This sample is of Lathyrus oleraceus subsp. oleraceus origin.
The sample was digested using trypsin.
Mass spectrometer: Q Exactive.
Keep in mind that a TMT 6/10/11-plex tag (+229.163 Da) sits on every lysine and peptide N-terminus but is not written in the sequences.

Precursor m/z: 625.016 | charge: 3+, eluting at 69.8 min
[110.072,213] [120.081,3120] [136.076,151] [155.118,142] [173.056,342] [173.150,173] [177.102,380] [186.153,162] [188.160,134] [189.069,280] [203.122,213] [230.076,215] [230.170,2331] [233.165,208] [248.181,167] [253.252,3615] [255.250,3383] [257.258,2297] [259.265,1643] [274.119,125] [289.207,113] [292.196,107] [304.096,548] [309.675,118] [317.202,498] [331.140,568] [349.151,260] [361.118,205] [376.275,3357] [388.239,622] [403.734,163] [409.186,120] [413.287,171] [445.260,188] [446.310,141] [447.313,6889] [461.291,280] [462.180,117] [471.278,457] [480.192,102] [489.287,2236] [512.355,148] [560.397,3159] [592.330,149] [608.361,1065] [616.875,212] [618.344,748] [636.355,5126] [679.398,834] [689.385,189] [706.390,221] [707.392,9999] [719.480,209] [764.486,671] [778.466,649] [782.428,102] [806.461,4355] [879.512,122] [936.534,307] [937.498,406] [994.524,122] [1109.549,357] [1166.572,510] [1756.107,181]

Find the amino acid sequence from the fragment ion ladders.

Precursor neutral mass is 1872.026 Da (m/z 625.016, charge state 3+).

y ions, from the C-terminus, starting at water plus a proton (19.018):
y1 376.275: +357.257 = K(+229.16)
y2 447.313: +71.038 = A
y3 560.397: +113.084 = L/I
y5 764.486: +204.089 = tentatively F + G, order unknown
y6 879.512: +115.026 = D
y7 936.534: +57.022 = G
From the final y ion to the whole peptide (MH+): 936.50 = an unassigned stretch

b ladder as read from the N-terminus, with a proton (1.007) as the base:
b1 317.202: +316.195 = S with the terminal +229.16
b2 388.239: +71.037 = A
b3 489.287: +101.048 = T
b4 636.355: +147.068 = F
b5 707.392: +71.037 = A
b6 806.461: +99.069 = V
b7 937.498: +131.037 = M
b8 994.524: +57.026 = G
b9 1109.549: +115.025 = D
b10 1166.572: +57.023 = G

From b 1166.572, y 560.397 and the neutral mass: 147.07 = F

Assigned peptide SATFAVMGDGFIAK, theoretical mass 1872.022 Da. Telling L from I takes more than these masses.

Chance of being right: 99%
Peak identities:
imm(F) 120.081
int(GD) 173.056
int(MG) 189.069
int(GDG) 230.076
whole tag 230.170
a1 289.207
int(MGD) 304.096
b1 317.202
int(MGDG) 361.118
y1 376.275
b2 388.239
y2 447.313
a3 461.291
b3-H2O 471.278
b3 489.287
y3 560.397
a4 608.361
b4-H2O 618.344
b4 636.355
a5 679.398
b5-H2O 689.385
b5 707.392
y5 764.486
a6 778.466
b6 806.461
y6 879.512
y7 936.534
b7 937.498
b8 994.524
b9 1109.549
b10 1166.572